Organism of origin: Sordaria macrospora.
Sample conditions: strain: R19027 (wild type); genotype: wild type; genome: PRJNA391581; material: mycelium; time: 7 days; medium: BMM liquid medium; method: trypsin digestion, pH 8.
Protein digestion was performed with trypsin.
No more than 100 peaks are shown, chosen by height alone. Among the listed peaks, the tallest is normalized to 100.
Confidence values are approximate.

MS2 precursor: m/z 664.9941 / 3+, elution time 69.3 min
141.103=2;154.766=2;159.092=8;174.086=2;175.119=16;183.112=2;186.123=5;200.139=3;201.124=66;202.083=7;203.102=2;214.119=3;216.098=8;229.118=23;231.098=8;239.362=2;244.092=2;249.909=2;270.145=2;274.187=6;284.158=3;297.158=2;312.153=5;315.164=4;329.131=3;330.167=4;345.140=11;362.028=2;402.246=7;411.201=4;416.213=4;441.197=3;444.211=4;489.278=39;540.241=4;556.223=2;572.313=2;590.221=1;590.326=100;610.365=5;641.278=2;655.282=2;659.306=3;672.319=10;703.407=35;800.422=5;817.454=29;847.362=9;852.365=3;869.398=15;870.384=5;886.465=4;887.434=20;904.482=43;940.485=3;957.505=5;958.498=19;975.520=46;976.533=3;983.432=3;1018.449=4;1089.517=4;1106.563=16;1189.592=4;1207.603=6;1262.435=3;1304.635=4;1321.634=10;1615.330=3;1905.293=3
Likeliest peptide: DLTENVNTMASNLTSQVR
Probability correct: 0.99
Mods: none
Elemental formula: C80H137N25O32S
Precursor mass error: +1.1 ppm
From protein: histidine kinase (SMACR_00616, A0A8S8ZHC5)
Residues the ladder does not order: D1-L2, E4-V6
What each peak is:
  175.119 y1
  274.187 y2
  402.246 y3
  489.278 y4
  590.326 y5
  703.407 y6
  817.454 y7
  904.482 y8
  975.520 y9
  1106.563 y10
  1207.603 y11
  229.118 b2
  330.167 b3
  672.319 b6
  1018.449 b9
  572.313 y5-H2O
  800.422 y7-NH3
  886.465 y8-H2O
  957.505 y9-H2O
  958.498 y9-NH3
  1189.592 y11-H2O
  1304.635 y12-NH3
  312.153 b3-H2O
  441.197 b4-H2O
  556.223 b5-NH3
  869.398 b8-H2O
  870.384 b8-NH3
  201.124 a2
  174.086 int SN-CO
  186.123 int NV-CO
  202.083 int SN
  203.102 int TE-CO
  214.119 int NV
  216.098 int NT
  231.098 int TE
  244.092 int EN
  297.158 int VNT-H2O
  315.164 int VNT
  345.140 int TEN
  416.213 int SNLT
  444.211 int TENV